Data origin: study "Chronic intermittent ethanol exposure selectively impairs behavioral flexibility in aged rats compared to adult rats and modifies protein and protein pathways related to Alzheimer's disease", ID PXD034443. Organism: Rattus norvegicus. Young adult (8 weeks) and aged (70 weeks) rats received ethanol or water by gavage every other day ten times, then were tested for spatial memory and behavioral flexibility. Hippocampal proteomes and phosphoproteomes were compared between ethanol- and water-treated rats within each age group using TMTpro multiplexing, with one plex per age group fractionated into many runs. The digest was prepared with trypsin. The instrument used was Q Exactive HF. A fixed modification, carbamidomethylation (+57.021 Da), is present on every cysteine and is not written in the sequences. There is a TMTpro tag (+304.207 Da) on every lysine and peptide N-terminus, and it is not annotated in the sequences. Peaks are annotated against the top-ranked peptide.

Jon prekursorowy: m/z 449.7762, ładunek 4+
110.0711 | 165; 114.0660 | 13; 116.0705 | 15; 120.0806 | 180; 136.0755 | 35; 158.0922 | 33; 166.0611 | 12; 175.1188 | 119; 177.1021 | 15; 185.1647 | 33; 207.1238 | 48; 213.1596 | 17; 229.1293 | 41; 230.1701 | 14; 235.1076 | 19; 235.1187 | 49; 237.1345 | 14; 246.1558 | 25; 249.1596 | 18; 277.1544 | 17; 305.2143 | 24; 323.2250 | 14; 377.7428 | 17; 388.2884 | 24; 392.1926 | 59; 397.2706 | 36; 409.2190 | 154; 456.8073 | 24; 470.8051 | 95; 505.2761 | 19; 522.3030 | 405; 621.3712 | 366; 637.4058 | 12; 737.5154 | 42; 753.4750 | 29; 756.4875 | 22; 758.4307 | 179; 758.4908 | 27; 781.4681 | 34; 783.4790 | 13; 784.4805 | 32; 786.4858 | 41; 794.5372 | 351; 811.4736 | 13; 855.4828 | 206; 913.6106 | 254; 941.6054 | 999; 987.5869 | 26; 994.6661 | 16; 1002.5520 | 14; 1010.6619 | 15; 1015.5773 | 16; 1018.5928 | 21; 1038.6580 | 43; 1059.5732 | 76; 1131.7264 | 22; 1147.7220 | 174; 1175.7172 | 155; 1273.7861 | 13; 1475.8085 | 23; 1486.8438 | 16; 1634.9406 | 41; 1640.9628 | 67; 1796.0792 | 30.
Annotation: [(175.1188, "y1+"), (246.1558, "y2+"), (409.2190, "y3+"), (522.3030, "y4+"), (621.3712, "y5+"), (758.4307, "y6+"), (855.4828, "y7+"), (1002.5520, "y8+"), (1059.5732, "y9+"), (737.5154, "b1+"), (794.5372, "b2+"), (941.6054, "b3+"), (1038.6580, "b4+"), (1175.7172, "b5+"), (158.0922, "y1-NH3+"), (229.1293, "y2-NH3+"), (392.1926, "y3-NH3+"), (505.2761, "y4-NH3+"), (913.6106, "a3+"), (1010.6619, "a4+"), (1147.7220, "a5+"), (1796.0792, "p+"), (185.1647, "int(VI-CO)"), (207.1238, "int(PH-CO)"), (213.1596, "int(VI)"), (235.1076, "int(YA)"), (235.1187, "int(PH)"), (237.1345, "int(HV)"), (249.1596, "int(IY-CO)"), (277.1544, "int(IY)"), (110.0711, "immonium H"), (120.0806, "immonium F"), (136.0755, "immonium Y"), (305.2143, "whole tag")]
Peptide call: KGFPHVIYAR
Posterior probability: 0.99
Modified residues: only the fixed ones
Chemical formula: C73[13C]14H136N18[15N]4O18
Theoretical neutral mass: 1795.0754 Da
Precursor error: +0.2 ppm
Intensity explained: 85%
Protein: Mothers against decapentaplegic homolog 4 (Smad4, O70437)
Order taken from the database: none